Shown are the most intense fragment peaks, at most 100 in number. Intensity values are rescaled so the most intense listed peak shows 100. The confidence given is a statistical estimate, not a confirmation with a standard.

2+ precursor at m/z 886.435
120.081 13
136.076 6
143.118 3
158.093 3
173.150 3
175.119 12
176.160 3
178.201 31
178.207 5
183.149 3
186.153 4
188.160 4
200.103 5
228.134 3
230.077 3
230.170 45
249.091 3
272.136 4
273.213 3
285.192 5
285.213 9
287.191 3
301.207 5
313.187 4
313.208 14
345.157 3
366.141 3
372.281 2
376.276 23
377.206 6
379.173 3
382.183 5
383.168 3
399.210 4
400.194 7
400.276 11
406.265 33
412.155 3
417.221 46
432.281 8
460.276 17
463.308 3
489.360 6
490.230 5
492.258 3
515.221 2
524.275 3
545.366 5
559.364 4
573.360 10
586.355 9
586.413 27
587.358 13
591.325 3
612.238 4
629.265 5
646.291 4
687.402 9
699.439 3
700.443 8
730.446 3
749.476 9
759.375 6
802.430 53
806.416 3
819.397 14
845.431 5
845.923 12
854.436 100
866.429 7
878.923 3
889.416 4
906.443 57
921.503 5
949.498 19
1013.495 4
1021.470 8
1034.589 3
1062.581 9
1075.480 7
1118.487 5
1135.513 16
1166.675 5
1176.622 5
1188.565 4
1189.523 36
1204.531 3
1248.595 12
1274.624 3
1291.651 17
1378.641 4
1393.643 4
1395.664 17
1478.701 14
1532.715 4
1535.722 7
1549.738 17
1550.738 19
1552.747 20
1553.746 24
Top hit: [TMT6plex]-M[Oxidation]FLNDFLNDQNR
Assignment confidence: almost certain, 99%
Modifications: a TMT 6/10/11-plex tag on the N-terminus and oxidation on M1
Monoisotopic mass: 1770.8562 Da
Explained intensity: 51%
Bond coverage: 9 of 11
Source protein: Hydroxymethylglutaryl-CoA synthase, cytoplasmic (Hmgcs1, Q8JZK9)
Residues: 278-289
Measured neutral mass: 1770.855 Da
Residues whose order the peaks leave open: N8-D9, Q10-N11
Identified fragments: {"120.08": "imm F", "158.09": "y(1)-17", "175.12": "y(1)", "230.17": "intact tag", "272.14": "y(2)-17", "377.21": "b(1)", "399.21": "y(3)-18", "400.19": "y(3)-17", "417.22": "y(3)", "460.28": "b(2)-64", "490.23": "int(FLND)", "515.22": "y(4)-17", "524.28": "b(2)", "573.36": "b(3)-64", "629.27": "y(5)-17", "646.29": "y(5)", "687.40": "b(4)-64", "759.38": "y(6)", "802.43": "b(5)-64", "854.44": "precursor-64^2", "866.43": "b(5)", "889.42": "y(7)-17", "906.44": "y(7)", "949.50": "b(6)-64", "1013.50": "b(6)", "1021.47": "y(8)", "1062.58": "b(7)-64", "1118.49": "y(9)-17", "1135.51": "y(9)", "1176.62": "b(8)-64", "1248.60": "y(10)", "1291.65": "b(9)-64", "1378.64": "y(11)-17", "1395.66": "y(11)"}

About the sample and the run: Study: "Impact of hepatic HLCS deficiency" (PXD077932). Taxonomy: Mus musculus. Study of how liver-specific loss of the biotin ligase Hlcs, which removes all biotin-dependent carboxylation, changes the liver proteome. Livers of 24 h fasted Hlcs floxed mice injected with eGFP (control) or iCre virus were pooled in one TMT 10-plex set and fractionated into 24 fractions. Proteolytic enzyme: trypsin. The measurements used Orbitrap Fusion Lumos as the mass spectrometer and HCD for fragmentation.